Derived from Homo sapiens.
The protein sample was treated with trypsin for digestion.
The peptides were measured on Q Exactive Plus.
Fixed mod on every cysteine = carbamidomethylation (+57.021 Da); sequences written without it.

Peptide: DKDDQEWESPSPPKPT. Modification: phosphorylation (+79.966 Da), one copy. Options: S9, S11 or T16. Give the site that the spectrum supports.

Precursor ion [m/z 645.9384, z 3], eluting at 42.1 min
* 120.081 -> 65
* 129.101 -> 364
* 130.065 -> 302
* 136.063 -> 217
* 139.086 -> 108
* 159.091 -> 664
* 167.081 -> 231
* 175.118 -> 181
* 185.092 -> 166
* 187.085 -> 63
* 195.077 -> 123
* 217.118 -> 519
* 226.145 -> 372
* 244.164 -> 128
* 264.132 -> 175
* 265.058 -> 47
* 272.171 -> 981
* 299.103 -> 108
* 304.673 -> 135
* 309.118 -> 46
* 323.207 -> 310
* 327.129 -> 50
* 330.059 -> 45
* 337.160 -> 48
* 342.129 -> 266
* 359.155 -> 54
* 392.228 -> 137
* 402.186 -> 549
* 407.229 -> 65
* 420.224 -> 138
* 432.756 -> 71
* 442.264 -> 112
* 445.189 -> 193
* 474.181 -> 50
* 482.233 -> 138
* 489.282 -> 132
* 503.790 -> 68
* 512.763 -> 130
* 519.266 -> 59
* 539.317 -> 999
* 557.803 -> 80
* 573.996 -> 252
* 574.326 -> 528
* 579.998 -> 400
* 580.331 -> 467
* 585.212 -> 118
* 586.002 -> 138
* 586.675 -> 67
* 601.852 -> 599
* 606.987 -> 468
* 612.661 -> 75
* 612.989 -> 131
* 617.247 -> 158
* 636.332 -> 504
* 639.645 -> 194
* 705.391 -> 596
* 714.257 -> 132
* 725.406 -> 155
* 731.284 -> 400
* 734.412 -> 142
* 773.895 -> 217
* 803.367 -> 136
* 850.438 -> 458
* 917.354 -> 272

ion(s): y7++ at 402.186 and y7 at 803.367 | fits: S11 | does not fit: S9. Supporting ion data: y2 at 217.118, y4 at 442.264 and y5 at 539.317. Fit: S11, not T16. DKDDQEWESPS(ph)PPKPT, modified at S11.

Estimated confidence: 98%
Peak identities: imm. W 159.09, y2 217.12, y6-H3PO4++ 304.67, internal PPK 323.21, b3-NH3 342.13, b3 359.16, y7++ 402.19, y4 442.26, b4 474.18, y5 539.32, b5-NH3 585.21, y7-H3PO4 705.39, b6-NH3 714.26, b6 731.28, y7 803.37, b7 917.35